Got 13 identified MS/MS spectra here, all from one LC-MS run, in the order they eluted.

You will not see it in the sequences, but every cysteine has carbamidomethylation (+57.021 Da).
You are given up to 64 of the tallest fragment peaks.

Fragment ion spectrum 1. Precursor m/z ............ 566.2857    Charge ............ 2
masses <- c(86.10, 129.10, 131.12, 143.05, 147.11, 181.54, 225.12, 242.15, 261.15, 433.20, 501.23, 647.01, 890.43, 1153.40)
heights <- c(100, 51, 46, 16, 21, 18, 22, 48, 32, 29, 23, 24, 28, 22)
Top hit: LQEEAKGDNK
Conf.: highly likely, 90%
Other possibilities: none found
Theoretical neutral mass: 1130.5568 Da
Mass error: +0.1 ppm
Source protein: Adenylosuccinate synthetase (purA, Q04N48)
Protein positions: 115-124
Protein's organism: Streptococcus pneumoniae
Neutral mass: 1130.557 Da
Assigned peaks:
- Imm-L/I, 86.10
- y1-H2O, 129.10
- b2, 242.15
- y2, 261.15
- y4, 433.20
- y8, 890.43
- y9-NH3^2+, 501.23
- b2-NH3, 225.12
- y1, 147.11

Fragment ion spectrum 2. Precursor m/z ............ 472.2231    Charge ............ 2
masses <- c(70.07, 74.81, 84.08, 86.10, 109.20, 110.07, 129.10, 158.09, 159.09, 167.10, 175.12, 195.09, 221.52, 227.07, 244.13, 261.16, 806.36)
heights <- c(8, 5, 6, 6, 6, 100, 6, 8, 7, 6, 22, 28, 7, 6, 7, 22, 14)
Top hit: HGSEATWR
Conf.: highly likely, 90%
Other possibilities: none found
Theoretical neutral mass: 942.4308 Da
Mass error: +0.9 ppm
Source protein: Pullulanase, type I (pulA, A0A0H2ZLE5)
Protein positions: 249-256
Protein's organism: Streptococcus pneumoniae
Neutral mass: 942.432 Da
Assigned peaks:
- Imm-H, 110.07
- b2, 195.09
- y1, 175.12
- y7, 806.36
- y1-NH3, 158.09
- Imm-W, 159.09
- a2, 167.10

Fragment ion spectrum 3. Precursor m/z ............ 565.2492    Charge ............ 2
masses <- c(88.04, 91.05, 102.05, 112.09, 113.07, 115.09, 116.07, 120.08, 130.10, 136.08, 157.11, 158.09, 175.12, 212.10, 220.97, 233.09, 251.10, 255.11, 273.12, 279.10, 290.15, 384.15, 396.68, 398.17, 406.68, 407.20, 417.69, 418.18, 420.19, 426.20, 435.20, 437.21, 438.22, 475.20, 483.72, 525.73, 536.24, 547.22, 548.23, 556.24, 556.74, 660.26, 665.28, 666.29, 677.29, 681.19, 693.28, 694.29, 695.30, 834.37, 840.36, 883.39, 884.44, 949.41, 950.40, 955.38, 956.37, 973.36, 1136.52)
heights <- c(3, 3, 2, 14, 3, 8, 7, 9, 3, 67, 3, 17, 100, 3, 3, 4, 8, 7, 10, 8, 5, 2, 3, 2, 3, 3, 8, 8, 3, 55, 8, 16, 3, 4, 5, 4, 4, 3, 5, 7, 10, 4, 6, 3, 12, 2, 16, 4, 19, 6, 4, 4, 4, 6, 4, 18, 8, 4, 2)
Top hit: YDREEFDR
Conf.: almost certain, 99%
Other possibilities: none found
Theoretical neutral mass: 1128.4836 Da
Mass error: +0.2 ppm
Source protein: Glucose-6-phosphate isomerase (pgi, Q04IA2)
Protein positions: 55-62
Protein's organism: Streptococcus pneumoniae
Neutral mass: 1128.484 Da
Assigned peaks:
- y1, 175.12
- Imm-Y, 136.08
- y6^2+, 426.20
- y5, 695.30
- b7, 955.38
- b5, 693.28
- y3, 437.21
- Imm-R-NH3, 112.09
- y5-H2O, 677.29
- y2-NH3, 273.12
- prec-NH3^2+, 556.74
- Imm-F, 120.08
- a2, 251.10
- b2, 279.10
- y6-NH3^2+, 417.69
- b3, 435.20
- b3-NH3, 418.18
- prec-H2O^2+, 556.24
- y7-NH3, 949.41
- y6-NH3, 834.37
- y7^2+, 483.72
- y2, 290.15
- b6, 840.36
- y7-NH3^2+, 475.20
- y3-NH3, 420.19
- a3, 407.20
- b4-NH3, 547.22
- Imm-D, 88.04
- y1-H2O, 157.11
- Imm-E, 102.05

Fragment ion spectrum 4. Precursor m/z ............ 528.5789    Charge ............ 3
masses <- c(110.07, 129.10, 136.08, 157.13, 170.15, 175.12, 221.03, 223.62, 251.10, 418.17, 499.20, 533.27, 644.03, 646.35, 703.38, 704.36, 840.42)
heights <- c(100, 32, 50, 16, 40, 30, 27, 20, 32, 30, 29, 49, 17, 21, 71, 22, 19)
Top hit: EDYHAQHGLTQER
Conf.: highly likely, 90%
Other possibilities: none found
Theoretical neutral mass: 1582.7124 Da
Mass error: +1.5 ppm
Source protein: Aspartate carbamoyltransferase catalytic subunit (pyrB, Q04K46)
Protein positions: 236-248
Protein's organism: Streptococcus pneumoniae
Neutral mass: 1582.715 Da
Assigned peaks:
- Imm-H, 110.07
- y6, 703.38
- Imm-Y, 136.08
- y4, 533.27
- y1, 175.12
- y5, 646.35

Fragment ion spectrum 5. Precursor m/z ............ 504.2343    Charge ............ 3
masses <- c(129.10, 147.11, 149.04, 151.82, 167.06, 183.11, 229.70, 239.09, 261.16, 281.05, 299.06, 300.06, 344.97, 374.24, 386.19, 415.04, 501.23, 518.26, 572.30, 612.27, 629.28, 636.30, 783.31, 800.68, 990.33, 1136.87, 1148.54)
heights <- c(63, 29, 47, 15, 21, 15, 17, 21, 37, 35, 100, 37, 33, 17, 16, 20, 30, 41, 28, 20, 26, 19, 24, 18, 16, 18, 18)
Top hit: KGEADQVM[+15.9949]DM[+15.9949]LGGK
Conf.: highly likely, 90%
Other possibilities: none found
Theoretical neutral mass: 1509.6803 Da
Mass error: +0.5 ppm
Source protein: GMP synthase [glutamine-hydrolyzing] (guaA, Q04JQ8)
Protein positions: 265-278
Protein's organism: Streptococcus pneumoniae
Neutral mass: 1509.681 Da
Assigned peaks:
- y1-H2O, 129.10
- y3, 261.16
- b5, 501.23
- y1, 147.11
- y6-CH4SO, 572.30
- b6, 629.28
- y6, 636.30
- y4, 374.24

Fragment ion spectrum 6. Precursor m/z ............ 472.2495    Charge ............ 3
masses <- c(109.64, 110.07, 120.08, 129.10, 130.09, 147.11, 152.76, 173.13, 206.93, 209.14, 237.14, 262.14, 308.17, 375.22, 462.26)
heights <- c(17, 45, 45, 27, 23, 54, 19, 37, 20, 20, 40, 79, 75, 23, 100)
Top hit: AVHVGFDNISLDK
Conf.: highly likely, 90%
Other possibilities: none found
Theoretical neutral mass: 1413.7252 Da
Mass error: +1.0 ppm
Source protein: Proline dipeptidase PepQ (pepQ, A0A0H2ZNZ1)
Protein positions: 153-165
Protein's organism: Streptococcus pneumoniae
Neutral mass: 1413.727 Da
Assigned peaks:
- y4, 462.26
- y2, 262.14
- b3, 308.17
- y1, 147.11
- Imm-H, 110.07
- Imm-F, 120.08
- int. VH, 237.14
- y1-H2O, 129.10
- y1-NH3, 130.09
- y3, 375.22
- int. VH-CO, 209.14

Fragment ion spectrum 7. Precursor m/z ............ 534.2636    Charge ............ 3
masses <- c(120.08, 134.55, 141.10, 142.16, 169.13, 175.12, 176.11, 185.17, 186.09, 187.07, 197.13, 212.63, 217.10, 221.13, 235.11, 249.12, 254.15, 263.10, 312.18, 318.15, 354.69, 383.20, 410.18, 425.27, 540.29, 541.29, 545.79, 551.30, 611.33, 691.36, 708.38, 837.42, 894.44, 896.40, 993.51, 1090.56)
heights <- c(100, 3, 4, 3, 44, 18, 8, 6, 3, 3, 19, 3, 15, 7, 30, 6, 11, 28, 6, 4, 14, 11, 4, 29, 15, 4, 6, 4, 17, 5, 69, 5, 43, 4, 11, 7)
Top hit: FDFTPVGEPADLHR
Conf.: almost certain, 99%
Other possibilities: none found
Theoretical neutral mass: 1599.7682 Da
Mass error: +0.5 ppm
Source protein: Ribonuclease J (rnj, A0A0H2ZMS9)
Protein positions: 168-181
Protein's organism: Streptococcus pneumoniae
Neutral mass: 1599.769 Da
Assigned peaks:
- Imm-F, 120.08
- y6, 708.38
- int. PV-CO, 169.13
- y8, 894.44
- a2, 235.11
- y3, 425.27
- b2, 263.10
- int. PV, 197.13
- y1, 175.12
- y5, 611.33
- y4, 540.29
- y6^2+, 354.69
- y9, 993.51
- int. PVG, 254.15
- int. PVGE, 383.20
- int. FT-CO, 221.13
- y10, 1090.56
- int. FT, 249.12
- y2, 312.18
- y10^2+, 545.79
- y7, 837.42
- y6-NH3, 691.36
- b3, 410.18
- int. GE, 187.07

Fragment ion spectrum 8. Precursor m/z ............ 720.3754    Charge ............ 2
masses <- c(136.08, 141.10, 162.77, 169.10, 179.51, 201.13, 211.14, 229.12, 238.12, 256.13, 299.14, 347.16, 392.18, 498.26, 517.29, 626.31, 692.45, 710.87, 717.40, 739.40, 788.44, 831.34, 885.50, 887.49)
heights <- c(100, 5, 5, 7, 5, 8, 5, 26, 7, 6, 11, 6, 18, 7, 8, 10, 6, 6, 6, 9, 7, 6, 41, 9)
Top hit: IDYYPASLEQLK
Conf.: highly likely, 90%
Other possibilities: none found
Theoretical neutral mass: 1438.7344 Da
Mass error: +1.3 ppm
Source protein: Adenylosuccinate synthetase (purA, Q04N48)
Protein positions: 353-364
Protein's organism: Streptococcus pneumoniae
Neutral mass: 1438.736 Da
Assigned peaks:
- Imm-Y, 136.08
- y8, 885.50
- b2, 229.12
- b3, 392.18
- int. PASLEQ, 626.31
- a2, 201.13
- y4, 517.29
- y7, 788.44
- int. PA, 169.10
- y6, 717.40

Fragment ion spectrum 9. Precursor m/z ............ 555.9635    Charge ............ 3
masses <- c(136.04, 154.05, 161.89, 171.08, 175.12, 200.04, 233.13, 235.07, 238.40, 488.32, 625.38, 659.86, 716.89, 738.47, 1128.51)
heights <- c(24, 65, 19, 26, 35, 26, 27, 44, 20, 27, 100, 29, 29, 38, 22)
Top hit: SM[+15.9949]LDLTNHIHSLLR
Conf.: highly likely, 90%
Other possibilities: none found
Theoretical neutral mass: 1664.8668 Da
Mass error: +1.1 ppm
Source protein: Phosphoenolpyruvate carboxylase (ppc, Q04KL8)
Protein positions: 146-159
Protein's organism: Streptococcus pneumoniae
Neutral mass: 1664.869 Da
Assigned peaks:
- y5, 625.38
- b2, 235.07
- y6, 738.47
- y1, 175.12
- y11^2+, 659.86
- y4, 488.32
- b2-CH4SO, 171.08

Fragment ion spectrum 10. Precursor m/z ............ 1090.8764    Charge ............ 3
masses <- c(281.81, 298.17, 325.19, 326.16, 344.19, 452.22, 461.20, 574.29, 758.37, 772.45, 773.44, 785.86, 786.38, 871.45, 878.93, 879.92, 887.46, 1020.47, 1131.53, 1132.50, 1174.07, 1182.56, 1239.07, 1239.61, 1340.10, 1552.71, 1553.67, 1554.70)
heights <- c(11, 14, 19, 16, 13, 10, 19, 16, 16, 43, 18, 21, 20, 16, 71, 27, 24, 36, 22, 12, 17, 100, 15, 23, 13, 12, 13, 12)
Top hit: LTEFTTTLPNIPADSVPVGADEDDNVEVRR
Conf.: highly likely, 90%
Other possibilities: none found
Theoretical neutral mass: 3269.6052 Da
Mass error: +0.7 ppm
Source protein: Serine--tRNA ligase (serS, Q04M63)
Protein positions: 97-126
Protein's organism: Streptococcus pneumoniae
Neutral mass: 3269.607 Da
Assigned peaks:
- y22^2+, 1182.56
- y16^2+, 878.93
- y6, 772.45
- y19^2+, 1020.47
- y7, 887.46
- y9, 1131.53
- y14^2+, 785.86
- int. LPN, 325.19
- y22-NH3^2+, 1174.07
- b5-H2O, 574.29
- b3-H2O, 326.16
- b3, 344.19
- y14-H2O, 1552.71

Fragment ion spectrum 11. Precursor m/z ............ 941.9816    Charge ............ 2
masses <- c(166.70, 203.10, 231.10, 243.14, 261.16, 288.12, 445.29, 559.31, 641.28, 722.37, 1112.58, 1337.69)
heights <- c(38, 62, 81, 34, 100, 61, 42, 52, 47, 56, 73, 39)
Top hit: TEGELQLYQVYNAINK
Conf.: highly likely, 90%
Other possibilities: none found
Theoretical neutral mass: 1881.9472 Da
Mass error: +0.7 ppm
Source protein: Pyruvate oxidase (spxB, Q54970)
Protein positions: 361-376
Protein's organism: Streptococcus pneumoniae
Neutral mass: 1881.949 Da
Assigned peaks:
- y2, 261.16
- b2, 231.10
- y9, 1112.58
- a2, 203.10
- b3, 288.12
- y5, 559.31
- b6-NH3, 641.28
- y4, 445.29

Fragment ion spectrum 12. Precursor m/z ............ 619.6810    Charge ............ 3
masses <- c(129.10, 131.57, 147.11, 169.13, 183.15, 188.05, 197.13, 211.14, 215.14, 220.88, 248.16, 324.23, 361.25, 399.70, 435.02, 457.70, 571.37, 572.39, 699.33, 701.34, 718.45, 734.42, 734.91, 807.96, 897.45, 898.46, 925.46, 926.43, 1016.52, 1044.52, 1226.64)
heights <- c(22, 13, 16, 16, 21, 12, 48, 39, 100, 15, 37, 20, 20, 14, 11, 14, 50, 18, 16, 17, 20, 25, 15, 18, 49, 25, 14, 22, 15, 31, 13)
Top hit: ELFGNRPEPVFPLLTK
Conf.: highly likely, 90%
Other possibilities: none found
Theoretical neutral mass: 1856.0196 Da
Mass error: +0.8 ppm
Source protein: Mannose-6-phosphate isomerase (manA, A0A0H2ZPC2)
Protein positions: 69-84
Protein's organism: Streptococcus pneumoniae
Neutral mass: 1856.021 Da
Assigned peaks:
- a2, 215.14
- y5, 571.37
- int. PV, 197.13
- y2, 248.16
- y13^2+, 734.42
- y1-H2O, 129.10
- b8-NH3, 926.43
- int. PLL, 324.23
- y3, 361.25
- y6, 718.45
- y14^2+, 807.96
- int. PV-CO, 169.13
- y1, 147.11
- b8-H2O, 925.46

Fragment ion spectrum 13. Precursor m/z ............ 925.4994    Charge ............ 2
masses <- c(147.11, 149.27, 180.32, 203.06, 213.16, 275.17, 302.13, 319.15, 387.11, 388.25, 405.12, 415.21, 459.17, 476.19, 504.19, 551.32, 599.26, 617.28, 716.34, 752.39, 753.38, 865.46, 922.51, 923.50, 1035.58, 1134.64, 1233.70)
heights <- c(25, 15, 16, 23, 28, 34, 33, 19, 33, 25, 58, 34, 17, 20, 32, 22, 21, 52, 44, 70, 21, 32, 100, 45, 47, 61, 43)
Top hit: SDSDVLVVIGIGGSYLGAK
Conf.: almost certain, 99%
Other possibilities: none found
Theoretical neutral mass: 1848.9833 Da
Mass error: +0.5 ppm
Source protein: Glucose-6-phosphate isomerase (pgi, Q04IA2)
Protein positions: 72-90
Protein's organism: Streptococcus pneumoniae
Neutral mass: 1848.984 Da
Assigned peaks:
- y10, 922.51
- y8, 752.39
- y12, 1134.64
- b4, 405.12
- b6, 617.28
- y11, 1035.58
- b7, 716.34
- y13, 1233.70
- int. SDVL, 415.21
- y3, 275.17
- b4-H2O, 387.11
- int. SDV, 302.13
- b5, 504.19
- int. VL, 213.16
- y1, 147.11
- y4, 388.25
- b2, 203.06
- y5, 551.32
- b6-H2O, 599.26
- a5, 476.19

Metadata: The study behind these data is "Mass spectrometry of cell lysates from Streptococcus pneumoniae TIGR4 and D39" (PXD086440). The study covers Streptococcus pneumoniae TIGR4 and Streptococcus pneumoniae D39. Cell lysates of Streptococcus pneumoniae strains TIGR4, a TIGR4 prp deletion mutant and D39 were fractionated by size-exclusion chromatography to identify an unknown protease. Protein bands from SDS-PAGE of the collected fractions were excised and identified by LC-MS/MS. Sample details: strain: D39; genotype: wild type; material: cell lysate; extract: size-exclusion fractions 4-5, >10 kDa, SDS-PAGE band. Proteins were digested with trypsin. Spectra from Q Exactive HF.